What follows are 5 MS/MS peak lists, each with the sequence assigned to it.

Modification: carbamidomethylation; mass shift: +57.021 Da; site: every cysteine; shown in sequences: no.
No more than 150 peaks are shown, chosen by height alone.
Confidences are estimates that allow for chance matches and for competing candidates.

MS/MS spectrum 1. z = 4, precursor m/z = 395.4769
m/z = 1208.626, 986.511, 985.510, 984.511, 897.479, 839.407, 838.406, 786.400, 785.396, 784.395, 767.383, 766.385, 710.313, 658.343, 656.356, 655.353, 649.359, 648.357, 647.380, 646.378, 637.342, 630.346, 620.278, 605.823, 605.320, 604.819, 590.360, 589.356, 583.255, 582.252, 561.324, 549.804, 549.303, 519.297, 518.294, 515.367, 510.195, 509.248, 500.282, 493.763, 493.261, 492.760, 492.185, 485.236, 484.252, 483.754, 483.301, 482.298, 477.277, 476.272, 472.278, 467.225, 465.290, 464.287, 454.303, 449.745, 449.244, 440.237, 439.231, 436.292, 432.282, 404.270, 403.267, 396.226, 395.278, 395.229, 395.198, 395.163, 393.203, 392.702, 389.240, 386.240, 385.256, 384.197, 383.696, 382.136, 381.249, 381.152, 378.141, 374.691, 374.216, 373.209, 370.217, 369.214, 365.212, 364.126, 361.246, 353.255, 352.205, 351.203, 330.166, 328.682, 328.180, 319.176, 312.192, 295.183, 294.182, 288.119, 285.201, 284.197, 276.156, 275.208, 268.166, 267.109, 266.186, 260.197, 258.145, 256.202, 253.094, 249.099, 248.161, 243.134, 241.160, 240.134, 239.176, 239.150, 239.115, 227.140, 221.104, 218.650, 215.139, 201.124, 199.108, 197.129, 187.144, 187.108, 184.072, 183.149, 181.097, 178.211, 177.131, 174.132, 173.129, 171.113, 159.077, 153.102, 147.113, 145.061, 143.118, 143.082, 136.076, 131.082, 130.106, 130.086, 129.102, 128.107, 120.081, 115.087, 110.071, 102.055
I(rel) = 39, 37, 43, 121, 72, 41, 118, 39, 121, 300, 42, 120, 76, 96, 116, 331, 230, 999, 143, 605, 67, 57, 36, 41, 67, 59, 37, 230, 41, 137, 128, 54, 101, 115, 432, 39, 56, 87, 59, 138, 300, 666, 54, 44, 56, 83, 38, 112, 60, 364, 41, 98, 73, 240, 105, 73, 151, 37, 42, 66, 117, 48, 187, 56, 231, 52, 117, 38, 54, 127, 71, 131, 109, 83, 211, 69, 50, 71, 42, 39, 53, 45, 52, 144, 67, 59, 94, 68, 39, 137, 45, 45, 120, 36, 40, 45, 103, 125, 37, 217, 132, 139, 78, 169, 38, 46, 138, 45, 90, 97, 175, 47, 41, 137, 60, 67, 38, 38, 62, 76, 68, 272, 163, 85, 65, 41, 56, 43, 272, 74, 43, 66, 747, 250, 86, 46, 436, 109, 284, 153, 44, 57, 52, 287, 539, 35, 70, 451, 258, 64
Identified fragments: 147.113 = y1 +K, 275.208 = y2 +K, 403.267 = y3 +Q, 518.294 = y4 +N(deam), 655.353 = y5 +H, 328.180 = y5²⁺, 784.395 = y6 +E, 392.702 = y6²⁺, 897.479 = y7 +I, 449.244 = y7²⁺, 984.511 = y8 +S, 492.760 = y8²⁺, 549.303 = y9²⁺ +I, 648.357 = y11²⁺ +PT, 171.113 = b2 +IG, 284.197 = b3 +I, 381.249 = b4 +P, 482.298 = b5 +T, 129.102 = y1-H2O, 130.086 = y1-NH3, 385.256 = y3-H2O, 386.240 = y3-NH3, 500.282 = y4-H2O, 766.385 = y6-H2O, 383.696 = y6-H2O²⁺, 483.754 = y8-H2O²⁺, 153.102 = b2-H2O, 266.186 = b3-H2O, 464.287 = b5-H2O, 143.118 = a2, 256.202 = a3, 353.255 = a4, 454.303 = a5, 173.129 = internal IS-CO, 181.097 = internal PT-H2O, 187.144 = internal TI-CO, 197.129 = internal TI-H2O, 199.108 = internal PT, 201.124 = internal IS, 215.139 = internal TI, 239.115 = internal EH-CO, 243.134 = internal IE, 249.099 = internal EH-H2O, 253.094 = internal HN(deam), 267.109 = internal EH, 268.166 = internal GIP, 294.182 = internal IPT-H2O, 312.192 = internal IPT, 330.166 = internal SIE, 364.126 = internal EHN(deam)-H2O, 369.214 = internal GIPT, 381.152 = internal HN(deam)Q, 382.136 = internal EHN(deam), 467.225 = internal SIEH, 509.248 = internal HN(deam)QK, 510.195 = internal EHN(deam)Q, 102.055 = imm E, 110.071 = imm H, 130.106 = y1-H2O iso1, 174.132 = internal IS-CO iso1, 285.201 = b3 iso1, 295.183 = internal IPT-H2O iso1, 328.682 = y5²⁺ iso1, 370.217 = internal GIPT iso1, 384.197 = y6-H2O²⁺ iso1, 393.203 = y6²⁺ iso1, 404.270 = y3 iso1, 449.745 = y7²⁺ iso1, 465.290 = b5-H2O iso1, 483.301 = b5 iso1, 484.252 = y8-H2O²⁺ iso1, 493.261 = y8²⁺ iso1, 493.763 = y8²⁺ iso2, 519.297 = y4 iso1, 549.804 = y9²⁺ iso1, 656.356 = y5 iso1, 767.383 = y6-H2O iso1, 785.396 = y6 iso1, 786.400 = y6 iso2, 985.510 = y8 iso1, 986.511 = y8 iso2
Assignment: IGIPTISIEHN(deam)QKK
Confidence: 99%
Lower-ranked matches: none found
Molecular formula: C70H119N19O22
Calculated mass: 1577.8777 Da
Cleavages seen: 12 of 13
Order taken from the database: I1-G2

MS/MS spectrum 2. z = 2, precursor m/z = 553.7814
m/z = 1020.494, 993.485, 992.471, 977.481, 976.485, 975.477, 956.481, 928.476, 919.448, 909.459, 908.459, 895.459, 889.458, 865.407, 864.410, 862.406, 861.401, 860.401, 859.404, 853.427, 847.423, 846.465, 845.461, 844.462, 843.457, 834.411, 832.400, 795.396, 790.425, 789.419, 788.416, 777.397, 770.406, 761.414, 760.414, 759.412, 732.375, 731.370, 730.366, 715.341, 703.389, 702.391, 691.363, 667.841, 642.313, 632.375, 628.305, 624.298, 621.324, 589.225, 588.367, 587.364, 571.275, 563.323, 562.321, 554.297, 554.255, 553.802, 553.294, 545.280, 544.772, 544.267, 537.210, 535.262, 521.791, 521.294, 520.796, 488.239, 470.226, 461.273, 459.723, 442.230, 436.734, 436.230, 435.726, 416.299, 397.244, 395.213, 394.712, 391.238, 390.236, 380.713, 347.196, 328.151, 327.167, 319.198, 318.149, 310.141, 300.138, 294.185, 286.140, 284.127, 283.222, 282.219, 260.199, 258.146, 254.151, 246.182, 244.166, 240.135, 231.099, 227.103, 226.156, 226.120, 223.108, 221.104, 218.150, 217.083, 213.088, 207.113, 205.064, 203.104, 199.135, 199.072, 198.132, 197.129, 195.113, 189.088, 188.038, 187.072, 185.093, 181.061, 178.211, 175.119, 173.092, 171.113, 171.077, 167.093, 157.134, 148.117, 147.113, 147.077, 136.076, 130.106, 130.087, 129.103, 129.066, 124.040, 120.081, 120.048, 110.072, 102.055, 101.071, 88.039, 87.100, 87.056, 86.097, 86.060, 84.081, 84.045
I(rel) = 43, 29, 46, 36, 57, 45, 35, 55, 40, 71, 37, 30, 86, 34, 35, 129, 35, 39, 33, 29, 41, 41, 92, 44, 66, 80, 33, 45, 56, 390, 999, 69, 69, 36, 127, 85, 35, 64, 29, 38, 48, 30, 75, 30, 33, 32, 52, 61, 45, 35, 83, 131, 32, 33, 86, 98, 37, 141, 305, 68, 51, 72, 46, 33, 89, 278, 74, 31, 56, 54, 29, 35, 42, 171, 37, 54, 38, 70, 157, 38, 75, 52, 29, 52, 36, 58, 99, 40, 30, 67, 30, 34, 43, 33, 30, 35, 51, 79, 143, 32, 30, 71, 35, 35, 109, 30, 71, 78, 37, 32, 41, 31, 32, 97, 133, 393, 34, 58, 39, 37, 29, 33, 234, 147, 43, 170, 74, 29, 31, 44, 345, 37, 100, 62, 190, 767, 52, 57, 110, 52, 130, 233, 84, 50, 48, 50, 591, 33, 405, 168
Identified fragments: 147.113 = y1 +K, 218.150 = y2 +A, 319.198 = y3 +T, 390.236 = y4 +A, 461.273 = y5 +A, 562.321 = y6 +T, 691.363 = y7 +E, 788.416 = y8 +P, 394.712 = y8²⁺, 992.471 = y10 +GM(ox), 171.113 = b2 +LG, 318.149 = b3 +M(ox), 129.103 = y1-H2O, 130.087 = y1-NH3, 770.406 = y8-H2O, 928.476 = y10-CH4SO, 254.151 = b3-CH4SO, 300.138 = b3-H2O, 895.459 = b10-CH4SO, 310.141 = internal PET-H2O, 328.151 = internal PET, 470.226 = internal PETAA, 571.275 = internal PETAAT, 84.045 = imm E-H2O, 84.081 = imm K-NH3, 86.097 = imm L/I, 102.055 = imm E, 87.100 = imm L/I iso1, 130.106 = y1-H2O iso1, 148.117 = y1 iso1, 391.238 = y4 iso1, 395.213 = y8²⁺ iso1, 563.323 = y6 iso1, 789.419 = y8 iso1, 790.425 = y8 iso2, 993.485 = y10 iso1
Assignment: LGM(ox)PETAATAK selected as M+1
Confidence: 99%
Lower-ranked matches: none found
Molecular formula: C46H80N12O17S
Calculated mass: 1104.5485 Da
Cleavages seen: 10 of 10
Order taken from the database: none

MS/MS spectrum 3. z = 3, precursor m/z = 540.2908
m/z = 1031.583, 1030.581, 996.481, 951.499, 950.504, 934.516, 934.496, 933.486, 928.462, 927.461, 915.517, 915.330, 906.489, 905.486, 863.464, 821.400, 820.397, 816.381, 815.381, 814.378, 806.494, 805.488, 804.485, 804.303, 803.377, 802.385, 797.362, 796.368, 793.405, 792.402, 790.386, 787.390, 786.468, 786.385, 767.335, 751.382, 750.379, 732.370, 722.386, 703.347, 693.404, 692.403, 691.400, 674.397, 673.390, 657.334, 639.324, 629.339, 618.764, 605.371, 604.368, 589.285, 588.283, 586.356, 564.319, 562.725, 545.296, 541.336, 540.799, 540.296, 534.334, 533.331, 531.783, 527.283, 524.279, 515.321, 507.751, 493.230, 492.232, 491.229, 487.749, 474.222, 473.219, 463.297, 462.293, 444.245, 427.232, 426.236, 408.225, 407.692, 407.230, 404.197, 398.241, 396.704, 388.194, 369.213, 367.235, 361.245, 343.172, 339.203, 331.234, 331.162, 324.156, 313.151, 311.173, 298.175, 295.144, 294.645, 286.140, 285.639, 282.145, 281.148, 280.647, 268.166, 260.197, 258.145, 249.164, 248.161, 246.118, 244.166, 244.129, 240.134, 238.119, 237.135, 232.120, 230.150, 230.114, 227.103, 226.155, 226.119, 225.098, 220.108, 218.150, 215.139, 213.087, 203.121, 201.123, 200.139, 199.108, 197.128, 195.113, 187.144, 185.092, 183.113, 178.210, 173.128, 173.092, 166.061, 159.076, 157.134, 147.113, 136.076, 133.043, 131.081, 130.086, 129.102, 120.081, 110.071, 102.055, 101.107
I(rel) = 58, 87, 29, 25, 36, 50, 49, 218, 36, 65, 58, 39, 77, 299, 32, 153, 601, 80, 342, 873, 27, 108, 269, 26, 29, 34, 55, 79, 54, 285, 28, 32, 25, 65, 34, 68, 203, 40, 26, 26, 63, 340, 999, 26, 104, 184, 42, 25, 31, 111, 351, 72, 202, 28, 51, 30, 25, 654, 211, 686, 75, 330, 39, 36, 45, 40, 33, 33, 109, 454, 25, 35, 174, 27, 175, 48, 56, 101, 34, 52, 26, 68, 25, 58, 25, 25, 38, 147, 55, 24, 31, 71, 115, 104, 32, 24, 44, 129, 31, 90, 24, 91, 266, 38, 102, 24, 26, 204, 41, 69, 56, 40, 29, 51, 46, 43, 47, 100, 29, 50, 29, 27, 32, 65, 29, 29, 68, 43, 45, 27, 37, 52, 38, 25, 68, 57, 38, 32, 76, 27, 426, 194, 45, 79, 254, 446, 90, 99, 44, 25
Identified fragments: 147.113 = y1 +K, 248.161 = y2 +T, 361.245 = y3 +L, 462.293 = y4 +T, 533.331 = y5 +A, 604.368 = y6 +A, 691.400 = y7 +S, 804.485 = y8 +I, 1030.581 = y10 +PE, 564.319 = y11²⁺ +P, 404.197 = b3 +KQM(ox), 491.229 = b4 +S, 246.118 = b4²⁺, 588.283 = b5 +P, 294.645 = b5²⁺, 343.172 = b6²⁺ +P, 814.378 = b7 +E, 407.692 = b7²⁺, 927.461 = b8 +I, 507.751 = b9²⁺ +S, 129.102 = y1-H2O, 130.086 = y1-NH3, 230.150 = y2-H2O, 515.321 = y5-H2O, 586.356 = y6-H2O, 673.390 = y7-H2O, 786.468 = y8-H2O, 915.517 = y9-H2O, 240.134 = b2-NH3, 120.081 = b2-H2O²⁺, 427.232 = b4-CH4SO, 473.219 = b4-H2O, 524.279 = b5-CH4SO, 285.639 = b5-H2O²⁺, 750.379 = b7-CH4SO, 796.368 = b7-H2O, 863.464 = b8-CH4SO, 950.504 = b9-CH4SO, 996.481 = b9-H2O, 101.107 = a1, 786.385 = a7, 131.081 = internal SA-CO, 159.076 = internal SA, 173.092 = internal AT, 173.128 = internal IS-CO, 183.113 = internal IS-H2O, 185.092 = internal SP, 187.144 = internal TL-CO, 195.113 = internal PP, 197.128 = internal TL-H2O, 199.108 = internal PE-CO, 201.123 = internal IS, 215.139 = internal TL, 226.119 = internal AAT-H2O, 227.103 = internal PE, 230.114 = internal SAA, 244.129 = internal AAT, 282.145 = internal SPP, 324.156 = internal PPE, 331.162 = internal SAAT, 102.055 = imm E, 249.164 = y2 iso1, 286.140 = b5-H2O²⁺ iso1, 295.144 = b5²⁺ iso1, 463.297 = y4 iso1, 474.222 = b4-H2O iso1, 492.232 = b4 iso1, 493.230 = b4 iso2, 534.334 = y5 iso1, 589.285 = b5 iso1, 605.371 = y6 iso1, 674.397 = y7-H2O iso1, 692.403 = y7 iso1, 693.404 = y7 iso2, 751.382 = b7-CH4SO iso1, 787.390 = a7 iso1, 797.362 = b7-H2O iso1, 805.488 = y8 iso1, 806.494 = y8 iso2, 815.381 = b7 iso1, 816.381 = b7 iso2, 928.462 = b8 iso1, 951.499 = b9-CH4SO iso1, 1031.583 = y10 iso1
Assignment: KQM(ox)SPPEISAATLTK selected as M+1
Confidence: 99%
Lower-ranked matches: none found
Molecular formula: C69H120N18O24S
Calculated mass: 1616.8444 Da
Cleavages seen: 12 of 14
Order taken from the database: K1-M3

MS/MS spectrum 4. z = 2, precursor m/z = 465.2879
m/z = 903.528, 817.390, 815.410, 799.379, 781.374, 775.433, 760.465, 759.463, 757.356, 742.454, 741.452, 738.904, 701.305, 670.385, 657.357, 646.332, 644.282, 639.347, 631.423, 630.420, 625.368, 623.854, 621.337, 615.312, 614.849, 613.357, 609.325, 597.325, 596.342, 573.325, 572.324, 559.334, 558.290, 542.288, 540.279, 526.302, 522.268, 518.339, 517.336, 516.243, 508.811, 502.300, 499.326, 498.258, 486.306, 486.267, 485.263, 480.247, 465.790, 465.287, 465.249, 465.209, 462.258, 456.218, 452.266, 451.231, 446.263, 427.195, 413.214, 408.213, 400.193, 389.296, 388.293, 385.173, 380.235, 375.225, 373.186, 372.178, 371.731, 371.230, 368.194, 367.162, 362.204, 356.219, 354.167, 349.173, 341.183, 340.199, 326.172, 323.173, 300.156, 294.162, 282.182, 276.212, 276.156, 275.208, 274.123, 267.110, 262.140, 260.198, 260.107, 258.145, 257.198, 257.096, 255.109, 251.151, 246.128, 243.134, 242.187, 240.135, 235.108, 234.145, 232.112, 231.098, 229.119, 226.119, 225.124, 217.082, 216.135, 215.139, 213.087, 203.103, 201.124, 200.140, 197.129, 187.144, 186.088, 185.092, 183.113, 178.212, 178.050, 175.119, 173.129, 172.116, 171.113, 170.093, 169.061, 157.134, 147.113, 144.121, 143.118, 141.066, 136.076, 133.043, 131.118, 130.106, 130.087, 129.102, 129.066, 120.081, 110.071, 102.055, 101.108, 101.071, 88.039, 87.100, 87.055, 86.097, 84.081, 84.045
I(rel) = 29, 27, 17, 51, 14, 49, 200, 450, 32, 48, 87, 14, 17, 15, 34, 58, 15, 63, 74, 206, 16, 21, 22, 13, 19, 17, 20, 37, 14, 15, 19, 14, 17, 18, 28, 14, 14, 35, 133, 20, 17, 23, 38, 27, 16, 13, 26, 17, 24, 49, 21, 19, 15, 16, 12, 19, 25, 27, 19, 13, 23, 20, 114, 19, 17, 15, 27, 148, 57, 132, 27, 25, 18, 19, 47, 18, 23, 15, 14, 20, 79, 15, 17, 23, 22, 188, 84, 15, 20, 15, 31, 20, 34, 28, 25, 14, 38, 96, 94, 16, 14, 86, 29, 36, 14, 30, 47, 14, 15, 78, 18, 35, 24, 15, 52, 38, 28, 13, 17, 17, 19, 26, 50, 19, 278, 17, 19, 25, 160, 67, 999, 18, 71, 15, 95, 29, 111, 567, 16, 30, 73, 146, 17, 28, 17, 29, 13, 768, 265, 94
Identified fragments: 147.113 = y1 +K, 275.208 = y2 +K, 388.293 = y3 +I, 517.336 = y4 +E, 630.420 = y5 +I, 759.463 = y6 +E, 380.235 = y6²⁺, 171.113 = b1 +(ac)-K, 300.156 = b2 +E, 542.288 = b4 +IE, 129.102 = y1-H2O, 130.087 = y1-NH3, 257.198 = y2-H2O, 499.326 = y4-H2O, 741.452 = y6-H2O, 371.230 = y6-H2O²⁺, 143.118 = a1, 465.287 = parent²⁺, 215.139 = internal EI-CO, 225.124 = internal EI-H2O, 242.187 = internal IK, 243.134 = internal EI, 354.167 = internal EIE-H2O, 356.219 = internal IEI, 372.178 = internal EIE, 485.263 = internal EIEI, 84.045 = imm E-H2O, 84.081 = imm K-NH3, 86.097 = imm L/I, 101.108 = imm K, 102.055 = imm E, 87.100 = imm L/I iso1, 130.106 = y1-H2O iso1, 144.121 = a1 iso1, 172.116 = b1 iso1, 276.212 = y2 iso1, 371.731 = y6-H2O²⁺ iso1, 373.186 = internal EIE iso1, 389.296 = y3 iso1, 465.790 = parent²⁺ iso1, 486.267 = internal EIEI iso1, 518.339 = y4 iso1, 631.423 = y5 iso1, 742.454 = y6-H2O iso1, 760.465 = y6 iso1
Assignment: (ac)-KEIEIKK
Confidence: 99%
Lower-ranked matches: none found
Molecular formula: C42H76N10O13
Calculated mass: 928.5593 Da
Cleavages seen: 6 of 6
Order taken from the database: none

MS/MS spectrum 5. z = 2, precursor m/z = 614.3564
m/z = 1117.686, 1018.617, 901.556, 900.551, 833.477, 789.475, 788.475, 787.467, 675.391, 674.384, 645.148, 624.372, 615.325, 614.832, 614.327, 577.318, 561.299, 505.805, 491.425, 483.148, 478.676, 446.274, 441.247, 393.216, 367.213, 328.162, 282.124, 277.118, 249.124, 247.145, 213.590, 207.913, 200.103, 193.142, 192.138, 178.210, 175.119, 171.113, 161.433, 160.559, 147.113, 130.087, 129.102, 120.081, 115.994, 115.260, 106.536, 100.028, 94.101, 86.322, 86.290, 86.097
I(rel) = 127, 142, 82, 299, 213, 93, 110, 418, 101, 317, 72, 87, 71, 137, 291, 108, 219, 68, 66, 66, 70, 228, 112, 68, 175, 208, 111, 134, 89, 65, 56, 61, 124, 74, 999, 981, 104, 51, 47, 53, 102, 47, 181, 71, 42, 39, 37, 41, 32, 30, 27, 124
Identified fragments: 175.119 = y1 +R, 446.274 = y4 +AVT, 561.299 = y5 +D, 674.384 = y6 +L, 787.467 = y7 +L, 900.551 = y8 +L, 171.113 = a2, 86.097 = imm L/I, 675.391 = y6 iso1, 788.475 = y7 iso1, 789.475 = y7 iso2, 901.556 = y8 iso1
Assignment: (ac)-GVQ(deam)LLLDAVTR
Confidence: 85%
Lower-ranked matches: (ac)-GVQLLLDAVTR selected as M+1 - 5%
Molecular formula: C54H94N14O18
Calculated mass: 1226.6871 Da
Cleavages seen: 6 of 10
Order taken from the database: G1-Q3, A8-T10

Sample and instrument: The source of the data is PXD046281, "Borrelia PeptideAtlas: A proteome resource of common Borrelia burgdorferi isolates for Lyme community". organism=Borreliella burgdorferi.